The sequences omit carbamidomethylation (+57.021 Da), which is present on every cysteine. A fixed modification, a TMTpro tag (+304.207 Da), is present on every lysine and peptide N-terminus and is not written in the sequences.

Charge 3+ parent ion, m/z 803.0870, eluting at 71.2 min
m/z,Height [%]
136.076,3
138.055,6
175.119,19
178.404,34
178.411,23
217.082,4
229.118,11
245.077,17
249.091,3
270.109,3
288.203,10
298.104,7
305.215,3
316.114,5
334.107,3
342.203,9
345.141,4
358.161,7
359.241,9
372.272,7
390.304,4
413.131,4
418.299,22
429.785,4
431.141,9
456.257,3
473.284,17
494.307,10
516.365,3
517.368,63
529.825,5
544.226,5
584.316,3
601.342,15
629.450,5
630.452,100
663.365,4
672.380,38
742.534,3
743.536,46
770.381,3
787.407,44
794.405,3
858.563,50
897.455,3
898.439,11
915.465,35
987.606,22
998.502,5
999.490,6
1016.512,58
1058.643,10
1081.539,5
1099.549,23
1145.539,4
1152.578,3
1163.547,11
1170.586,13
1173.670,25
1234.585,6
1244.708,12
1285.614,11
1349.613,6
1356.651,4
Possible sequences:
#1 LVILDEADAM[Oxidation]TQDAQNALR	99%
Theoretical neutral mass: 2406.2385 Da
Explained intensity: 86%
Bonds covered: 18 of 18
Organism: Homo sapiens
Measured neutral mass: 2406.239 Da
Stretches of unproven order: none
Identified fragments:
m/z 175.119: y1
m/z 217.082: int(DE-CO)
m/z 229.118: int(LD)
m/z 245.077: int(DE)
m/z 249.091: int(M[Oxidation]T)
m/z 288.203: y2
m/z 298.104: int(DEA-H2O)
m/z 305.215: intact tag
m/z 316.114: int(DEA)
m/z 334.107: int(DAM[Oxidation])
m/z 342.203: int(ILD)
m/z 345.141: int(TQD)
m/z 358.161: int(LDE)
m/z 359.241: y3
m/z 390.304: a1
m/z 418.299: b1
m/z 431.141: int(DEAD)
m/z 456.257: y4-NH3
m/z 473.284: y4
m/z 517.368: b2
m/z 584.316: y5-NH3
m/z 601.342: y5
m/z 630.452: b3
m/z 672.380: y6
m/z 743.536: b4
m/z 770.381: y7-NH3
m/z 787.407: y7
m/z 858.563: b5
m/z 897.455: y8-H2O
m/z 898.439: y8-NH3
m/z 915.465: y8
m/z 987.606: b6
m/z 998.502: y9-H2O
m/z 999.490: y9-NH3
m/z 1016.512: y9
m/z 1058.643: b7
m/z 1099.549: y10-CH4SO
m/z 1145.539: y10-H2O
m/z 1163.547: y10
m/z 1170.586: y11-CH4SO
m/z 1173.670: b8
m/z 1234.585: y11
m/z 1244.708: b9
m/z 1285.614: y12-CH4SO
m/z 1349.613: y12
m/z 1356.651: y13-CH4SO

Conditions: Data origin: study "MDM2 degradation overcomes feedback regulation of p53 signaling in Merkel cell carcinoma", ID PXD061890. Sampled organism(s): Homo sapiens. Protease used: trypsin. Peptides were fragmented with HCD and the spectra were recorded on Orbitrap Fusion Lumos.